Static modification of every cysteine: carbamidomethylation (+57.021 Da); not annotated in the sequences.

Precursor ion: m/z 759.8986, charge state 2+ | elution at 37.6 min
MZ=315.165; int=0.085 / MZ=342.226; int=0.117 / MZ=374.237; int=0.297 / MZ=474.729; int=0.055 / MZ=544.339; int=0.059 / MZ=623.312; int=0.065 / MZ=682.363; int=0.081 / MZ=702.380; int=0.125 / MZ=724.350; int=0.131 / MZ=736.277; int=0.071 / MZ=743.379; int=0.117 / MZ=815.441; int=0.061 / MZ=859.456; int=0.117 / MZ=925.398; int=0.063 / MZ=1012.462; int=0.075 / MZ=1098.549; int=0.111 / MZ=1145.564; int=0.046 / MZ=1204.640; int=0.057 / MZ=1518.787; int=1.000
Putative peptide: DAKDFNNGIAVVQK - 90%
Chemical formula: C66H107N19O22
Mass error: -0.8 ppm
Matched intensity: 61%
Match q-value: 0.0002
Organism: Flavobacterium johnsoniae
Precursor neutral mass: 1517.783 Da
Stretches of unproven order: A2-K3, D4-I9, A10-V11, V12-K14
Annotated peaks: 1518.79 (parent); 374.24 (y3); 702.38 (y13²⁺); 315.17 (b3); 544.34 (y5); 1204.64 (y11); 1145.56 (b11)

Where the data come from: Species sampled: Flavobacterium johnsoniae. The sample: medium: CYE medium. The digesting enzyme was trypsin. Tandem mass spectra were obtained on timsTOF Pro.